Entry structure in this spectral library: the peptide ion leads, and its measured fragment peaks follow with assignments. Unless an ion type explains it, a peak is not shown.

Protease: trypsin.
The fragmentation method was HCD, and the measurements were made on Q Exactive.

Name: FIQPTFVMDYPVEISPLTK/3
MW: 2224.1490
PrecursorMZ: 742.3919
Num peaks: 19
120.081 57 Imm-F
129.102 29 y1-H2O
136.076 100 Imm-Y
147.112 21 y1
169.134 39 internal PV-CO
197.129 19 internal PV
201.124 16 internal IS
233.166 33 a2
248.163 24 y2
261.161 13 b2
326.171 19 internal PVE
445.246 15 internal PTFV
458.299 52 y4
545.330 42 y5
658.415 19 y6
691.316 31 internal PTFVMD
787.464 27 y7
886.525 22 y8
983.577 34 y9
Estimated probability: 99%

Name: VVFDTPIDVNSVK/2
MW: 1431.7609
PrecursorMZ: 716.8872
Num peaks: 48
120.081 43 Imm-F
129.102 4 y1-H2O
130.086 4 y1-NH3
147.113 8 y1
171.149 100 a2
183.149 8 internal PI-CO
199.144 49 b2
211.144 4 internal PI
217.082 12 internal DT
219.150 7 internal VF-CO
235.108 9 internal FD-CO
246.181 4 y2
247.144 4 internal VF
263.103 25 internal FD
283.140 3 internal VNS-H2O
301.151 2 internal VNS
326.171 20 internal PID
333.213 9 y3
346.140 9 internal FDT-H2O
346.211 2 b3
362.171 5 internal VFD
364.150 19 internal FDT
425.240 8 internal PIDV
427.217 3 internal DTPI
430.229 3 y4-NH3
436.248 7 y8^2
447.256 16 y4
461.243 3 b4
463.217 3 internal VFDT
477.767 5 y9-H2O^2
486.771 3 y9^2
535.281 3 y10-H2O^2
539.281 4 internal PIDVN
546.325 16 y5
562.289 2 b5
626.315 4 internal PIDVNS
661.352 17 y6
774.436 7 y7
854.466 4 y8-NH3
871.488 53 y8
955.517 2 y9-NH3
972.538 16 y9
1069.551 3 y10-H2O
1070.546 4 y10-NH3
1087.563 15 y10
1216.624 4 y11-H2O
1217.611 4 y11-NH3
1234.632 18 y11
Estimated probability: 99%

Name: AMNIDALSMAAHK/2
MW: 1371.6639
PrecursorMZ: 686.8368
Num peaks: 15
129.102 100 y1-H2O
130.086 22 y1-NH3
147.113 24 y1
175.090 40 a2
203.085 31 b2
266.159 12 y2-H2O
284.171 31 y2
317.127 39 b3
355.210 13 y3
426.246 18 y4
557.283 18 y5
644.320 25 y6
757.403 15 y7
828.439 16 y8
943.470 55 y9
Estimated probability: 99%